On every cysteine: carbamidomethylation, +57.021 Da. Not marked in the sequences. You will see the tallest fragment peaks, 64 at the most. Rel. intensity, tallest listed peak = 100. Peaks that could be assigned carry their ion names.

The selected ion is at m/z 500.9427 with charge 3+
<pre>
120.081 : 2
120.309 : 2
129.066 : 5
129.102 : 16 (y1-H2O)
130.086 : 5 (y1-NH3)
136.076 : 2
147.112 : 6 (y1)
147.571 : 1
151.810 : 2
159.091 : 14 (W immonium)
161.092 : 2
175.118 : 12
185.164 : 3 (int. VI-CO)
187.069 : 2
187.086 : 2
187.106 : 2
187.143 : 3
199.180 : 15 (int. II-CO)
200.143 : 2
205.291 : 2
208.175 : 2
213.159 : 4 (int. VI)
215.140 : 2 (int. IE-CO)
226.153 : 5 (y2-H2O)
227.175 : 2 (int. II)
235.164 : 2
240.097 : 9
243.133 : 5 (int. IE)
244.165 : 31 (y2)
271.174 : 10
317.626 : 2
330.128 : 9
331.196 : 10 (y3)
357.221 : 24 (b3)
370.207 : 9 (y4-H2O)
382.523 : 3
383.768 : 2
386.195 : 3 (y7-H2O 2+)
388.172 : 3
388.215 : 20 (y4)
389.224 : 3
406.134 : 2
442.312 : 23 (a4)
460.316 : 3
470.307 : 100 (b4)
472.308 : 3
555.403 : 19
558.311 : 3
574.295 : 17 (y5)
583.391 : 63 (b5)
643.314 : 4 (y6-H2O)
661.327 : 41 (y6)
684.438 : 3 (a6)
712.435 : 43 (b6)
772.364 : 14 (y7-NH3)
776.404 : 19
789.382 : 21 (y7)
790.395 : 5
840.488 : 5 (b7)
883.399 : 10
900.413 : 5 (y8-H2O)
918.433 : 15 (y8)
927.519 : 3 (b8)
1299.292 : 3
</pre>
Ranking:
1. RTVIIEQSWGSPK (confidence 0.99)
Modified residues: none
Molecular formula: C67H109N19O20
Error: -2.2 ppm
Explained intensity: 78%
Protein match: 60 kDa heat shock protein, mitochondrial (HSPD1, P10809)

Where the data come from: Sample origin: Homo sapiens. Fragmentation method: HCD.